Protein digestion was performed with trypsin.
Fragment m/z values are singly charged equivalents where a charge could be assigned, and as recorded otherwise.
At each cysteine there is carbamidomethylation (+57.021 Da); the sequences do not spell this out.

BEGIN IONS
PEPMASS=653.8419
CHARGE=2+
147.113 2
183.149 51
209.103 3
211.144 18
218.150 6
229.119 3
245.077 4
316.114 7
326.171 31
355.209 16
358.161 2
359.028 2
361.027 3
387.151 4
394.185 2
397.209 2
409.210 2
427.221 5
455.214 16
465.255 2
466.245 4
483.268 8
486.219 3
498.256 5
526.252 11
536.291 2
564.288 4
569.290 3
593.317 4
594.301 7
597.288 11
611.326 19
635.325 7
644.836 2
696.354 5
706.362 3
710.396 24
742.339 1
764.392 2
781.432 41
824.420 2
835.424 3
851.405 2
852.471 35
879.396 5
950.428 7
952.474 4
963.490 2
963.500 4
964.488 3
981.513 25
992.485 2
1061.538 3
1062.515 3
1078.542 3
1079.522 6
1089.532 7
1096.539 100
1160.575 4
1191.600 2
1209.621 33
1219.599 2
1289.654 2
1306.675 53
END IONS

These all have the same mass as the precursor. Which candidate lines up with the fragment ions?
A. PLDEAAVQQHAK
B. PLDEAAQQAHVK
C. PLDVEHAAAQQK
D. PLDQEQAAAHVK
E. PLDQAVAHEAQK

A, namely PLDEAAVQQHAK. Matched b and y fragment ions: 21 for A, 13 for B, 7 for C, 7 for D and 7 for E.

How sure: 99%
Fragment matches:
| m/z | ion |
|---|---|
| 147.113 | y(1) +K |
| 218.150 | y(2) +A |
| 355.209 | y(3) +H |
| 483.268 | y(4) +Q |
| 611.326 | y(5) +Q |
| 710.396 | y(6) +V |
| 781.432 | y(7) +A |
| 852.471 | y(8) +A |
| 981.513 | y(9) +E |
| 1096.539 | y(10) +D |
| 1209.621 | y(11) +L |
| 211.144 | b(2) +PL |
| 326.171 | b(3) +D |
| 455.214 | b(4) +E |
| 526.252 | b(5) +A |
| 597.288 | b(6) +A |
| 696.354 | b(7) +V |
| 824.420 | b(8) +Q |
| 952.474 | b(9) +Q |
| 1089.532 | b(10) +H |
| 1160.575 | b(11) +A |
| 465.255 | y(4)-H2O |
| 466.245 | y(4)-NH3 |
| 594.301 | y(5)-NH3 |
| 963.500 | y(9)-H2O |
| 964.488 | y(9)-NH3 |
| 1079.522 | y(10)-NH3 |
| 183.149 | a(2) |
| 427.221 | a(4) |
| 498.256 | a(5) |
| 569.290 | a(6) |
| 1061.538 | a(10) |
| 644.836 | precursor-H2O++ |
| 1306.675 | precursor |
| 209.103 | internal-HA |
| 229.119 | internal-LD |
| 245.077 | internal-DE |
| 316.114 | internal-DEA |
| 358.161 | internal-LDE |
| 387.151 | internal-DEAA |
| 394.185 | internal-QQH |